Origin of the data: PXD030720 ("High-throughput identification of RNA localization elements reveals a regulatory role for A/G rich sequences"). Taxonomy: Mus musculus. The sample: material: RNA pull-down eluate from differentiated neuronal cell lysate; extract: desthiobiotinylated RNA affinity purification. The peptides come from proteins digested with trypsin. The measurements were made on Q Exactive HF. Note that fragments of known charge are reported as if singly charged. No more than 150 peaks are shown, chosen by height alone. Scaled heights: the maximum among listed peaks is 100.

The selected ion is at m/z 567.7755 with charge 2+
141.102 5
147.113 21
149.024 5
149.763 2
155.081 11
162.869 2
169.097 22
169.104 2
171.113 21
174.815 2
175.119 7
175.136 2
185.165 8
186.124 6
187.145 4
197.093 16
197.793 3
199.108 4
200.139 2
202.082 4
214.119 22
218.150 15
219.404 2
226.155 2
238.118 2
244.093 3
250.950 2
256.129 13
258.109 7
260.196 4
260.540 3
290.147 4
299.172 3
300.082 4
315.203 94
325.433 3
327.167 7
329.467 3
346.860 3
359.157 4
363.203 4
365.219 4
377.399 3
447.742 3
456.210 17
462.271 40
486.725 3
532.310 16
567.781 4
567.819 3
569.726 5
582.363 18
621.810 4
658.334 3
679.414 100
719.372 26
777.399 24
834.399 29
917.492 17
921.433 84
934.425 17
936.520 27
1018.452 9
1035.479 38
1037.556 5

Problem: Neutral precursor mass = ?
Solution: Evaluating 2 × (m/z − 1.00728) gives 1133.536 Da.

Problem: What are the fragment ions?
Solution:
ion	m/z
y1 +K	147.113
y2 +A	218.150
y3 +P	315.203
y4 +F	462.271
y6 +QE	719.372
y7 +D	834.399
y8 +S	921.433
y9 +N	1035.479
b2 +VN	214.119
y2-H2O	200.139
y9-NH3	1018.452
b2-NH3	197.093
a2	186.124
int PA-CO	141.102
int PA	169.097
int NS	202.082
int DQ	244.093
int QE	258.109

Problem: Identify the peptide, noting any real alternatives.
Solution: VNSDQEFPAK
Certainty: 99%

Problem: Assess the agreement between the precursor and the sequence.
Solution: Computed m/z 567.7749, giving +1.0 ppm error.

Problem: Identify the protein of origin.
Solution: Collagen alpha-5(VI) chain (Col6a5, A6H584), residues 1282 to 1291.

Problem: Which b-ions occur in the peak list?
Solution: b2.

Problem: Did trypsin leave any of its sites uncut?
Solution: Zero.